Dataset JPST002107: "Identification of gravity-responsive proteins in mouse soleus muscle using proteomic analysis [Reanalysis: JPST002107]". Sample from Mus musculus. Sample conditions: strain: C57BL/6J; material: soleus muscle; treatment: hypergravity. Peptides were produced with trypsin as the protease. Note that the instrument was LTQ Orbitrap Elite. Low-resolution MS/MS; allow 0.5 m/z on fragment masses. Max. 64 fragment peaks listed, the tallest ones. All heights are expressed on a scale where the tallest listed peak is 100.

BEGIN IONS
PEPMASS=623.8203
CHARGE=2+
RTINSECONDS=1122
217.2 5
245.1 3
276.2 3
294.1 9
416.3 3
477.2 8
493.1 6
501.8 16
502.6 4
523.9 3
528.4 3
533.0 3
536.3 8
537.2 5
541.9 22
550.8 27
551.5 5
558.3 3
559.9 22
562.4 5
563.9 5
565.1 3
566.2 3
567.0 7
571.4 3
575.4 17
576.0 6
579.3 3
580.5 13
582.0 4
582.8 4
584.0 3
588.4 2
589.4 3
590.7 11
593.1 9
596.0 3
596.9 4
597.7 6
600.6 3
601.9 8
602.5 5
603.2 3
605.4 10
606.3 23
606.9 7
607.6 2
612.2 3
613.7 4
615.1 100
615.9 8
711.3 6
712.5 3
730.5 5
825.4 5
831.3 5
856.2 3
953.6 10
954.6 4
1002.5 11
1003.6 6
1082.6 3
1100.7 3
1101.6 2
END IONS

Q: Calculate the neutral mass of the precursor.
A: Multiplying (m/z − 1.00728) by 2 gives a neutral mass of 1245.626 Da.

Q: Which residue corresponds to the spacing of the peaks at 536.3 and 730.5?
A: It works out to 194.2, which fits histidine (H) with carbamidomethylation (residue mass 194.1).

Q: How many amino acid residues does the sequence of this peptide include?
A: 10 residues long.

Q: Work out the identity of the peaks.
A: 294.1 [y2+] | 536.3 [y4+] | 730.5 [y5+] | 1002.5 [y8+] | 501.8 [y8++] | 575.4 [y9++] | 245.1 [b2+] | 711.3 [b6+] | 825.4 [b7+] | 953.6 [b8+] | 477.2 [b8++] | 1100.7 [b9+] | 550.8 [b9++] | 276.2 [y2-H2O+] | 541.9 [b9-H2O++] | 217.2 [a2+] | 615.1 [p-H2O++] | 712.5 [b6+ iso1] | 954.6 [b8+ iso1] | 1003.6 [y8+ iso1] | 1101.6 [b9+ iso1]

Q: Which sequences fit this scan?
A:
  PFGNTH[Carbamidomethyl]NKFK [90%]

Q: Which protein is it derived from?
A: Creatine kinase M-type (Ckm, P07310), residues 2 to 11.